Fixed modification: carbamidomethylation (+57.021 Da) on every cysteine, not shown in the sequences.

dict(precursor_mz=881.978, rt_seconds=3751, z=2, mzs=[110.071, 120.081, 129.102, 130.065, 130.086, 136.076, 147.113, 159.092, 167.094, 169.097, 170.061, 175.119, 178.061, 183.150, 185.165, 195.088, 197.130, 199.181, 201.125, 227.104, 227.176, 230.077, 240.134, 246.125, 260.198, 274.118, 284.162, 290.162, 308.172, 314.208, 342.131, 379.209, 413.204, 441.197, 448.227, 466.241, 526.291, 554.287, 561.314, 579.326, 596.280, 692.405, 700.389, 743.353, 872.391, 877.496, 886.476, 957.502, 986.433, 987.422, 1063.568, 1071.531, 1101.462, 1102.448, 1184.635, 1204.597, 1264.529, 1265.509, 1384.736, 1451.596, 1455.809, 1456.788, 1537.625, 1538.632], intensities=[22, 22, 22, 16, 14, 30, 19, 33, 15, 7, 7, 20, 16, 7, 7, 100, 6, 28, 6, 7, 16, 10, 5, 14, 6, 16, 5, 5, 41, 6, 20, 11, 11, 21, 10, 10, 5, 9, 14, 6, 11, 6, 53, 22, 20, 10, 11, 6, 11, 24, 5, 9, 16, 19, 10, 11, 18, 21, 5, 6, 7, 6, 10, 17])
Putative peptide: GHIASILNAWPEDVIK - firm
Mods: none | Protein: Malic enzyme (ME1, G1T013) | Location: 131-146 | Residues the ladder does not order: G1-H2, P11-V14
Ions assigned: y1 147.113, y2 260.198, y6 700.389, y7 886.476, y8 957.502, y10 1184.635, y12 1384.736, b2 195.088, b3 308.172, b4 379.209, b5 466.241, b6 579.326, b7 692.405, b9 877.496, b10 1063.568, y1-H2O 129.102, y1-NH3 130.086, b3-H2O 290.162, b5-H2O 448.227, b6-H2O 561.314, a2 167.094, SI internal 201.125, PE internal 227.104, PED internal 342.131, PEDV internal 441.197, PEDVI internal 554.287, immonium H 110.071, immonium W 159.092
Probable co-eluting peptide: LISWYDNEFGYSNR (2+, m/z 882.41): y1 175.119, b2 227.176, b3 314.208, y5 596.280, y6 743.353, y7 872.391, y8 986.433, y9 1101.462, y10 1264.529

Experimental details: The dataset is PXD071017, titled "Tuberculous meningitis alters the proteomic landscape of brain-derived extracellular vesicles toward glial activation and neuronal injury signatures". The sample was obtained from Oryctolagus cuniculus. Recorded for this sample: material: brain-derived extracellular vesicles. The digest was prepared with trypsin. What were the spectra measured on? Orbitrap Exploris 240.